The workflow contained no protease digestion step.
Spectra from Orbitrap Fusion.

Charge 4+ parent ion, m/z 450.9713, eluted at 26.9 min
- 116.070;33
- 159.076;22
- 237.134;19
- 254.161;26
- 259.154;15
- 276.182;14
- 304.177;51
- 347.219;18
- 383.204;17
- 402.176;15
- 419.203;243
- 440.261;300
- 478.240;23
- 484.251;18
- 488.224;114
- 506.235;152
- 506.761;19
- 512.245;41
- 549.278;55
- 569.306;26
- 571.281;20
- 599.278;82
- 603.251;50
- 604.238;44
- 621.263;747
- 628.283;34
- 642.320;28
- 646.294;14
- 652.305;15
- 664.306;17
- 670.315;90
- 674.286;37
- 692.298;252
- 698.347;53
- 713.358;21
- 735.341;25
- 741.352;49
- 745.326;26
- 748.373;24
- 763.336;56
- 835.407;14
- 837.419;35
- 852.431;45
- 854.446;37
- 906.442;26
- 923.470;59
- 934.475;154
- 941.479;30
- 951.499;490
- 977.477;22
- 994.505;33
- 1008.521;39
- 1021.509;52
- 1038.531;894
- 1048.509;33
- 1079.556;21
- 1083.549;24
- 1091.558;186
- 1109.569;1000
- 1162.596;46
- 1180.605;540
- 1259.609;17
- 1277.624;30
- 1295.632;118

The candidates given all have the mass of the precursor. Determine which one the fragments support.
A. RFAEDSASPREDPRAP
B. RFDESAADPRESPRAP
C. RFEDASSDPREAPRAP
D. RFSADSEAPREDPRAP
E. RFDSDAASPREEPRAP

RFDSDAASPREEPRAP, choice E. Count the b and y ions that match: 3 for A, 4 for B, 4 for C, 6 for D and 16 for E.

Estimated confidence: 0.99
Matched peaks:
y1	116.070
int AS	159.076
int PR	254.161
a2	276.182
b2	304.177
int PRE	383.204
b3-NH3	402.176
b3	419.203
y4	440.261
a4	478.240
b4-H2O	488.224
b4	506.235
int PREE	512.245
y5	569.306
b5-H2O	603.251
b5-NH3	604.238
b5	621.263
a6	664.306
b6-H2O	674.286
b6	692.298
y6	698.347
a7	735.341
b7-H2O	745.326
b7	763.336
y7-NH3	837.419
y7	854.446
y8-NH3	934.475
y8	951.499
y9-NH3	1021.509
y9	1038.531
y10-H2O	1091.558
y10	1109.569
y11-H2O	1162.596
y11	1180.605
y12-H2O	1277.624
y12	1295.632